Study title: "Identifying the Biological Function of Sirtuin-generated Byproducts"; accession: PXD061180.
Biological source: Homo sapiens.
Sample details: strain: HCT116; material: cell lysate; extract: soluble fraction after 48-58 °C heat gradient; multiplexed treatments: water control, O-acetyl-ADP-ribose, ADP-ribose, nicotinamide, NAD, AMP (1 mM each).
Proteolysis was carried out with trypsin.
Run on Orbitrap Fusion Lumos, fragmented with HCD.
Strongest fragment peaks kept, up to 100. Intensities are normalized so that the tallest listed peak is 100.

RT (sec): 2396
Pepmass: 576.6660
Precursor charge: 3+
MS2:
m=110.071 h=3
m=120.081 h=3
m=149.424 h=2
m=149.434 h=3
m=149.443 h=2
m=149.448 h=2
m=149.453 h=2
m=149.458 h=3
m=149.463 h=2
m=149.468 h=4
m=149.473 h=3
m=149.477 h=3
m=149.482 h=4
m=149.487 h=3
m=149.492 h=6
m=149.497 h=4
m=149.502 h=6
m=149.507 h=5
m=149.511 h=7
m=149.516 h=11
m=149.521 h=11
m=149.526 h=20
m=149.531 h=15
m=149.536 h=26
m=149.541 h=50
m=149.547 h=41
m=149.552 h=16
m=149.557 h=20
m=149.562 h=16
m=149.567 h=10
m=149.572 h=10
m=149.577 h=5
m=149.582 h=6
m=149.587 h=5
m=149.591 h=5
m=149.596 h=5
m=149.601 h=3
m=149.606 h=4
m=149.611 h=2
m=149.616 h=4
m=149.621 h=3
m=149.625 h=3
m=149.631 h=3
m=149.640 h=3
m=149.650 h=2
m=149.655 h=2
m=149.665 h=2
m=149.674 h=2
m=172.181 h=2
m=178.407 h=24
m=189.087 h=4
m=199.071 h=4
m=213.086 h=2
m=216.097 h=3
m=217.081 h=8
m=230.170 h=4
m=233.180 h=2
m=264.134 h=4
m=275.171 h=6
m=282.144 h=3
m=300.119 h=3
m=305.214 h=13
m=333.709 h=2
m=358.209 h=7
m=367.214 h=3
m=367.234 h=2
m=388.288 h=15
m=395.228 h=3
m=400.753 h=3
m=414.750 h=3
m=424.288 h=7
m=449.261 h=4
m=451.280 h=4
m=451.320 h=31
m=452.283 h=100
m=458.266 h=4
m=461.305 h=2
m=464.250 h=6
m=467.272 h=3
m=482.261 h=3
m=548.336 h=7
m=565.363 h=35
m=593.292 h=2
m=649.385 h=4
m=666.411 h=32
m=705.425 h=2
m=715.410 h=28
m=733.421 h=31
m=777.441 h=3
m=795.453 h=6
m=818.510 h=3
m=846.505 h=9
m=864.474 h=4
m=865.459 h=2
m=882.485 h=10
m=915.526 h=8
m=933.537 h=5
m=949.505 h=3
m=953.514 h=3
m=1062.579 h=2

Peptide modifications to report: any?
Yes, this peptide has a TMTpro tag on the N-terminus and a TMTpro tag on K10.

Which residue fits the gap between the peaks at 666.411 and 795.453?
The gap is 129.042, which matches glutamate (E), residue mass 129.043.

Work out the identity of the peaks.
120.081 = imm. F, 264.134 = int PPS-H2O, 282.144 = int PPS, 305.214 = tag ion, 333.709 = y3 2+, 395.228 = int PPSL, 424.288 = a1, 451.320 = y1, 452.283 = b1, 482.261 = int PPSLS, 548.336 = y2-NH3, 565.363 = y2, 649.385 = y3-NH3, 666.411 = y3, 705.425 = a4, 715.410 = b4-H2O, 733.421 = b4, 777.441 = y4-H2O, 795.453 = y4, 818.510 = a5, 846.505 = b5, 864.474 = y5-H2O, 865.459 = y5-NH3, 882.485 = y5, 915.526 = b6-H2O, 933.537 = b6, 1062.579 = b7

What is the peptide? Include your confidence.
(tmtpro)-FPPSLSETNK(tmtpro) - high, 99%

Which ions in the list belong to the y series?
y1, y2, y3, y4 and y5.

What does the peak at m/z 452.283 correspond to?
Ion b1 is the peak at m/z 452.283: the first residue (F), charge 1+.

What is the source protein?
Protein PRRC2C (PRRC2C, Q9Y520), residues 267 to 276.